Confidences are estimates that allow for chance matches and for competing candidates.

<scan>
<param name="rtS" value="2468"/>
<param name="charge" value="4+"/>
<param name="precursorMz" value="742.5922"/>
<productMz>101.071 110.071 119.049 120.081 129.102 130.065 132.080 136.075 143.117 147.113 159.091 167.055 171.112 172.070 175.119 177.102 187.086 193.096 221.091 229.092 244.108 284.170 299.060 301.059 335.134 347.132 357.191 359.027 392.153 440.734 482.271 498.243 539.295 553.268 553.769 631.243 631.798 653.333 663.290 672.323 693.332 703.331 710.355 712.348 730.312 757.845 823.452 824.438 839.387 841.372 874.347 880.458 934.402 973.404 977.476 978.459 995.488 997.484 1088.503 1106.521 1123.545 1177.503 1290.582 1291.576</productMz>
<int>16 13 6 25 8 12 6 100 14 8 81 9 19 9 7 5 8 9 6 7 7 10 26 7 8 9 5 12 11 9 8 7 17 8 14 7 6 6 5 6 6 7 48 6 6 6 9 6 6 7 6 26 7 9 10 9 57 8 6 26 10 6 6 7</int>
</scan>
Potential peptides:
1. LGWSQYHDVGFYGNGYQN[Deamidated]GIGNGPTHK (prob. 0.99)
Mods: deamidation on N18
Molecular formula: C134H183N37O41
Calculated mass: 2966.3372 Da
Share of listed intensity explained: 77%
Order not shown by the fragments: L1-G2, S4-F11, G13-N14, G19-I20, P24-T25
Assignments:
101.071 → immonium Q
110.071 → immonium H
120.081 → immonium F
129.102 → y1-H2O
136.075 → immonium Y
143.117 → a2
147.113 → y1
159.091 → immonium W
171.112 → b2
172.070 → internal GN
193.096 → internal YG-CO
221.091 → internal YG
229.092 → internal GNG
244.108 → internal GW
284.170 → y2
335.134 → internal YGN
357.191 → b3
392.153 → internal YGNG
440.734 → y9 2+
482.271 → y4
498.243 → y10 2+
539.295 → y5
553.268 → y11-H2O 2+
553.769 → y11-NH3 2+
653.333 → y6
672.323 → y13 2+
693.332 → y7-NH3
710.355 → y7
757.845 → y15 2+
839.387 → y16 2+
841.372 → b15 2+
880.458 → y9
977.476 → y10-H2O
978.459 → y10-NH3
995.488 → y10
1106.521 → y11-NH3
1123.545 → y11
1290.582 → b11
1291.576 → b11 13C

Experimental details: Enzyme: trypsin. Note that the instrument was Q Exactive HF-X.